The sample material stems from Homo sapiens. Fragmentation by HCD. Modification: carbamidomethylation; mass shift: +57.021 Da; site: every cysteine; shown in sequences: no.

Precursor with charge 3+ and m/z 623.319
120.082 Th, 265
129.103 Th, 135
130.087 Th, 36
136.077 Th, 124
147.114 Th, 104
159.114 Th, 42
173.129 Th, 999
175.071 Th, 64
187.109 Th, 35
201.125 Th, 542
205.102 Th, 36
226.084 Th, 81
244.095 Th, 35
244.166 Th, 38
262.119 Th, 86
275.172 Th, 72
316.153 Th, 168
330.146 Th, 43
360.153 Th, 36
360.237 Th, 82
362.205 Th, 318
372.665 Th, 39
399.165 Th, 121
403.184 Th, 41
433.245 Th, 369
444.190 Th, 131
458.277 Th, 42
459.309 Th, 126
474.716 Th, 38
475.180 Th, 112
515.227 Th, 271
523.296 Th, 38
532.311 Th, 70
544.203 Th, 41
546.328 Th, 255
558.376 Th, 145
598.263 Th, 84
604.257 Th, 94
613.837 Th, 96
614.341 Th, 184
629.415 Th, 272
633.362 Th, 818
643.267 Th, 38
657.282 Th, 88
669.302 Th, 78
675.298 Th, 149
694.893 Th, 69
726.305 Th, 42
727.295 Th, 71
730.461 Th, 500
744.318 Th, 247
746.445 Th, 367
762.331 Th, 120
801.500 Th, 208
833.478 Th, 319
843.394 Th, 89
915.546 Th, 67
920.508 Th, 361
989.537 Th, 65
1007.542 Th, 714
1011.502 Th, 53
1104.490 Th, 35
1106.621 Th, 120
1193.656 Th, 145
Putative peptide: SLDSSNASVSSSLSLASQK
Probability correct: 99%
Modified residues: none
Chemical formula: C75H130N22O33
Protein match: Calcium/calmodulin-dependent protein kinase type 1D (CAMK1D, Q8IU85)
Residues: 327-345
Protein's organism: Homo sapiens
Precursor neutral mass: 1866.935 Da
Peaks accounted for:
120.082 Th, 265 "?"
129.103 Th, 135 "y1-H2O"
130.087 Th, 36 "y1-NH3"
136.077 Th, 124 "?"
147.114 Th, 104 "y1"
159.114 Th, 42 "internal SV-CO"
173.129 Th, 999 "a2"
175.071 Th, 64 "internal SS"
187.109 Th, 35 "internal SV"
201.125 Th, 542 "b2"
205.102 Th, 36 "?"
226.084 Th, 81 "?"
244.095 Th, 35 "?"
244.166 Th, 38 "?"
262.119 Th, 86 "?"
275.172 Th, 72 "y2"
316.153 Th, 168 "b3"
330.146 Th, 43 "?"
360.153 Th, 36 "internal SSNA"
360.237 Th, 82 "?"
362.205 Th, 318 "y3"
372.665 Th, 39 "?"
399.165 Th, 121 "?"
403.184 Th, 41 "b4"
433.245 Th, 369 "y4"
444.190 Th, 131 "?"
458.277 Th, 42 "?"
459.309 Th, 126 "?"
474.716 Th, 38 "?"
475.180 Th, 112 "?"
515.227 Th, 271 "?"
523.296 Th, 38 "?"
532.311 Th, 70 "?"
544.203 Th, 41 "?"
546.328 Th, 255 "y5"
558.376 Th, 145 "?"
598.263 Th, 84 "?"
604.257 Th, 94 "b6"
613.837 Th, 96 "?"
614.341 Th, 184 "?"
629.415 Th, 272 "?"
633.362 Th, 818 "y6"
643.267 Th, 38 "?"
657.282 Th, 88 "b7-H2O"
669.302 Th, 78 "?"
675.298 Th, 149 "b7"
694.893 Th, 69 "?"
726.305 Th, 42 "?"
727.295 Th, 71 "?"
730.461 Th, 500 "?"
744.318 Th, 247 "b8-H2O"
746.445 Th, 367 "y7"
762.331 Th, 120 "b8"
801.500 Th, 208 "?"
833.478 Th, 319 "y8"
843.394 Th, 89 "b9-H2O"
915.546 Th, 67 "?"
920.508 Th, 361 "y9"
989.537 Th, 65 "y10-H2O"
1007.542 Th, 714 "y10"
1011.502 Th, 53 "?"
1104.490 Th, 35 "b12-H2O"
1106.621 Th, 120 "y11"
1193.656 Th, 145 "?"